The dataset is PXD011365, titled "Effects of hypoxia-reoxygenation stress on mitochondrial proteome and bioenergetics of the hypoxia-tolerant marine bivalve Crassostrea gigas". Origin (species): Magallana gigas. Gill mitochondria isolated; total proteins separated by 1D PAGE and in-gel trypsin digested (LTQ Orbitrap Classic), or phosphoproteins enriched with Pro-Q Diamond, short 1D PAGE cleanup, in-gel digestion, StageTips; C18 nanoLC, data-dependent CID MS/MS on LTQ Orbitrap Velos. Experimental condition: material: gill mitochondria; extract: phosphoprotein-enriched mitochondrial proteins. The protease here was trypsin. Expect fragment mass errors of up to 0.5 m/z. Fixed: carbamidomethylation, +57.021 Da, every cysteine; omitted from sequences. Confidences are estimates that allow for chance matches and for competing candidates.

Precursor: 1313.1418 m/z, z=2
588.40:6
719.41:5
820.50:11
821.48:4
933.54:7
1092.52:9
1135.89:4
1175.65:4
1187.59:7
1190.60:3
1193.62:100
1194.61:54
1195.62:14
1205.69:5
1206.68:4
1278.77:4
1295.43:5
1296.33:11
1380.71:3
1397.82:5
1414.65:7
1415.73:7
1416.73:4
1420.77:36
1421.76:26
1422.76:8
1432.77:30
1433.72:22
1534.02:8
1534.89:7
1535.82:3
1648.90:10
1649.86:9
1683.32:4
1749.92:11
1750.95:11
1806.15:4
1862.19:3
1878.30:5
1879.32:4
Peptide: IELSSSMQTDINLPYLTMDATGPK
ID confidence: 0.90
PTMs: none
Calculated monoisotopic mass: 2624.2714 Da
Error: -0.9 ppm
Matched intensity: 83%
Backbone bonds with an ion: 10 of 23
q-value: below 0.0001
Annotated peaks:
m/z 588.40: y6
m/z 719.41: y7
m/z 820.50: y8
m/z 933.54: y9
m/z 1193.62: y11
m/z 1420.77: y13
m/z 1534.02: y14
m/z 1648.90: y15
m/z 1749.92: y16
m/z 1135.89: y21²⁺
m/z 1092.52: b10
m/z 1205.69: b11
m/z 1432.77: b13
m/z 1806.15: b16
m/z 1175.65: y11-H2O
m/z 1187.59: b11-H2O
m/z 1414.65: b13-H2O
m/z 821.48: y8+i
m/z 1194.61: y11+i
m/z 1206.68: b11+i
m/z 1421.76: y13+i
m/z 1433.72: b13+i
m/z 1534.89: y14+i
m/z 1649.86: y15+i
m/z 1750.95: y16+i